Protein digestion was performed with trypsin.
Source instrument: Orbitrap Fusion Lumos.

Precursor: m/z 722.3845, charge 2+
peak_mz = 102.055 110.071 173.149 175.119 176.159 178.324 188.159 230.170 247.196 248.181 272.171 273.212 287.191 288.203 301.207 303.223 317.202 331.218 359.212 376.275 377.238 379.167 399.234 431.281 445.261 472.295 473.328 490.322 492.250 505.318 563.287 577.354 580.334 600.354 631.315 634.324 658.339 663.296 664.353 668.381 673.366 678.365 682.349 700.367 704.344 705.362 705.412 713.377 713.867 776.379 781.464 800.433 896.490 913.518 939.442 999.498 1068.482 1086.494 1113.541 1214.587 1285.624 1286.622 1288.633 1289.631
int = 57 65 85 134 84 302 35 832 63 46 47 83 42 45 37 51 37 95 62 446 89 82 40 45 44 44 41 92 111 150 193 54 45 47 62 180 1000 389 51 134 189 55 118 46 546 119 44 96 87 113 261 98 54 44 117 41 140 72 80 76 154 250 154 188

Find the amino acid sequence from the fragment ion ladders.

Precursor m/z 722.3845, charge 2+, neutral mass 1442.754 Da.

Starting from water plus a proton (19.018), the y series reads from the C-terminus:
y1 376.275: +357.257 = K(+229.16)
y2 505.318: +129.043 = E
y3 668.381: +163.063 = Y
y4 781.464: +113.083 = L/I
y5 896.490: +115.026 = D
y6 999.498: +103.008 = C
y7 1113.541: +114.043 = N
Step from the last y ion to MH+: 330.22 = T with the terminal +229.16

From the N-terminus, the b series, with one proton (1.007) as its origin:
b1 331.218: +330.211 = T with the terminal +229.16
b2 445.261: +114.043 = N
b? 663.296: +218.035 = a stretch of undetermined residues
b? 776.379: +113.083 = L/I
b? 939.442: +163.063 = Y
b? 1068.482: +129.040 = E
Interval from the last b ion to the full peptide (MH+ less H2O): 357.27 = K(+229.16)

So the match is (+229.16)-TNCDLYEK(+229.16), and its mass works out to 1442.748 Da. The ladders do not distinguish L from I.

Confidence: secure, 99%
Fragment assignments: immonium E = 102.055 | tag ion = 230.170 | a1 = 303.223 | b1 = 331.218 | y1 = 376.275 | b2 = 445.261 | y2 = 505.318 | b4 = 663.296 | y3 = 668.381 | precursor-H2O++ = 713.377 | precursor-NH3++ = 713.867 | b5 = 776.379 | y4 = 781.464 | y5 = 896.490 | b6 = 939.442 | y6 = 999.498 | b7 = 1068.482 | y7 = 1113.541